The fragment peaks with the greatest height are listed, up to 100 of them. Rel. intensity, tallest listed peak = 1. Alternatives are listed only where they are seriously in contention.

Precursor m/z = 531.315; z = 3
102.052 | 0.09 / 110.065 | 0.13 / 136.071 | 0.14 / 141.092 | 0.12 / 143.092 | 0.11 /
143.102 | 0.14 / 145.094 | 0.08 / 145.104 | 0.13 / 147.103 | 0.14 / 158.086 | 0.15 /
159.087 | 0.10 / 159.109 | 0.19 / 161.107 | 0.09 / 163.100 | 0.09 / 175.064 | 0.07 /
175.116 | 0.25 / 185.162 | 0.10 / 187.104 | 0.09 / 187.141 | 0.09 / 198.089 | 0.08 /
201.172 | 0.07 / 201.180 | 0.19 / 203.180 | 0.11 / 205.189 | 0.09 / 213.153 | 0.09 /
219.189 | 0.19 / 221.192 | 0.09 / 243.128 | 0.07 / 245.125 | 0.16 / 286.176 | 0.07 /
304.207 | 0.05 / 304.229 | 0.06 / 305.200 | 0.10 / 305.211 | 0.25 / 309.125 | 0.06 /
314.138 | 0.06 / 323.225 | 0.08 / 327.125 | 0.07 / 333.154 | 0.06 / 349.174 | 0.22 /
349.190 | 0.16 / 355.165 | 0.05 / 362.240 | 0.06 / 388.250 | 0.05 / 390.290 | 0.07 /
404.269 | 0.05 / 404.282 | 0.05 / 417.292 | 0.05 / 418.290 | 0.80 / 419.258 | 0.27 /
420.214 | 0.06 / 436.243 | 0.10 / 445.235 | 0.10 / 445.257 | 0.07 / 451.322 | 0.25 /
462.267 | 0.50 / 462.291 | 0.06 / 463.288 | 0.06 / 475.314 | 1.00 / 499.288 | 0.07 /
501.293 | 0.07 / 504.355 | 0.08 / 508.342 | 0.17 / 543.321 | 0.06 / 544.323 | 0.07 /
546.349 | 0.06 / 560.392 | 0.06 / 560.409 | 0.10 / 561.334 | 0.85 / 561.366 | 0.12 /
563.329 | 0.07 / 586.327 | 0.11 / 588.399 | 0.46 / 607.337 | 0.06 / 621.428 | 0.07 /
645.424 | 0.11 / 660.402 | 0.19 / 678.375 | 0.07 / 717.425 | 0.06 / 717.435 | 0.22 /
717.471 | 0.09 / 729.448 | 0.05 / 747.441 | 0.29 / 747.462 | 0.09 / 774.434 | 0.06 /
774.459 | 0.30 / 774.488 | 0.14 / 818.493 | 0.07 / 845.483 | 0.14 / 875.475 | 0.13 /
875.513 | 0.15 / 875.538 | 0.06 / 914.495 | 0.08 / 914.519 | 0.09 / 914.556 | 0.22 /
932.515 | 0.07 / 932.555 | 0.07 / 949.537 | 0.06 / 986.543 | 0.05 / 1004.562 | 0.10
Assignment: [iTRAQ8plex]-LGLEGASVVISSR [very high]
Modifications: an iTRAQ 8-plex tag on the N-terminus
Theoretical neutral mass: 1590.9248 Da
Matched intensity: 45%
Precursor neutral mass: 1590.923 Da
Residues whose order the peaks leave open: none
Peak assignments: y(1) = 175.116; y(3) = 349.190; y(4) = 462.267; y(5) = 561.334; y(6) = 660.402; y(7) = 747.441; y(9) = 875.475; b(1) = 418.290; b(2) = 475.314; b(3) = 588.399; b(4) = 717.435; b(5) = 774.459; b(6) = 845.483; b(7) = 932.515; y(2)-17 = 245.125; y(4)-17 = 445.235; y(5)-18 = 543.321; y(10)-18 = 986.543; b(7)-18 = 914.519; a(3) = 560.409; internal-SVV = 286.176; whole tag = 305.211

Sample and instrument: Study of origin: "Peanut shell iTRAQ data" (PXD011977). In terms of species, the sample is from Arachis hypogaea. Sample details: run type: fraction series; material: shell; extract: high-pH reversed-phase peptide fraction; itraq channels: mixed treatment conditions. Proteins were digested with trypsin. Recorded on TripleTOF 5600.